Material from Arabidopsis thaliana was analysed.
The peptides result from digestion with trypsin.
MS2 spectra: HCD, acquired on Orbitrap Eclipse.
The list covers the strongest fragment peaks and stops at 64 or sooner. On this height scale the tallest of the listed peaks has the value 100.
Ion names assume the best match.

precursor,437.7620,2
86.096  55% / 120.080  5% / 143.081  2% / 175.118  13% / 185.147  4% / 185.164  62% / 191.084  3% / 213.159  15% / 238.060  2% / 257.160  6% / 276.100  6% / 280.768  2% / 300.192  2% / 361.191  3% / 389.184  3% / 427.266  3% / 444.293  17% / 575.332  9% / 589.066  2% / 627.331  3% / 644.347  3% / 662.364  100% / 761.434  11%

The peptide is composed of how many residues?
8 residues long.

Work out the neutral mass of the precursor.
With 1.00728 as the proton mass, (m/z − 1.00728) × 2 = 873.509 Da.

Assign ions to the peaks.
y1: 175.12
y4: 444.29
y5: 575.33
y6: 662.36
y7: 761.43
b2: 213.16
b3: 300.19
y2-17: 257.16
y4-17: 427.27
a2: 185.16
int(SMG): 276.10
int(SMGL): 389.18
imm. L/I: 86.10

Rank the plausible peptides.
LVSMGLVR, near certain, 99%

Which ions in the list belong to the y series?
y1, y4, y5, y6 and y7.

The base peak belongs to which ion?
Ion: y6. m/z: 662.364. Corresponds to the last 6 residues (SMGLVR), charge 1+.

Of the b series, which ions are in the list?
b2 and b3.

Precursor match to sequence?
Theoretical m/z = 437.7626, thus error = -1.3 ppm.